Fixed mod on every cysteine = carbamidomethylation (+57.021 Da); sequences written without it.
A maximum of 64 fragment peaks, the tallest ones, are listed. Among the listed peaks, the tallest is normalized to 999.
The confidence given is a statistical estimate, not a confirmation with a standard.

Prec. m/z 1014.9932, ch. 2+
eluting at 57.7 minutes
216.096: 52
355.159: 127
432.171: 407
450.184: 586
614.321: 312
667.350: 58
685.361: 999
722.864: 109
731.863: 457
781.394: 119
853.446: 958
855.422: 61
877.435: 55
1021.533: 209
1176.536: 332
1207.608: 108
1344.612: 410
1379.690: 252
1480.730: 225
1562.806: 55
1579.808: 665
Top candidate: SKAQAQAPAPAADTATVQSTD
Confidence: fairly confident, 90%
Mods: none
Calculated mass: 2027.9760 Da
Precursor mass error: -2.0 ppm
Intensity explained: 97%
Bonds covered: 8 of 20
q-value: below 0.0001
Ions assigned:
mz,ion
216.096,internal-QS
355.159,internal-PAAD
432.171,y_4-H2O
450.184,y_4
614.321,b_6
667.350,b_7-H2O
685.361,b_7
731.863,b_16-H2O++
781.394,b_17-H2O++
853.446,b_9
1021.533,b_11
1176.536,y_12
1207.608,b_13
1344.612,y_14
1379.690,b_15
1480.730,b_16
1562.806,b_17-NH3
1579.808,b_17

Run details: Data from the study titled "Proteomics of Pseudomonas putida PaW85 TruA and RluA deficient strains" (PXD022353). The sample derives from Pseudomonas putida KT2440. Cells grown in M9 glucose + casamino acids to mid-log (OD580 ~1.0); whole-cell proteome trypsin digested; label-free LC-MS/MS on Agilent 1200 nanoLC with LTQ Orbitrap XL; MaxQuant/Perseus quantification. The sample: strain: PaW85 (KT2440 isogenic); material: whole cells; genotype: rluA deletion; medium: M9 glucose + casamino acids; time: mid-log phase. Protease: trypsin. Acquisition instrument: LTQ Orbitrap XL.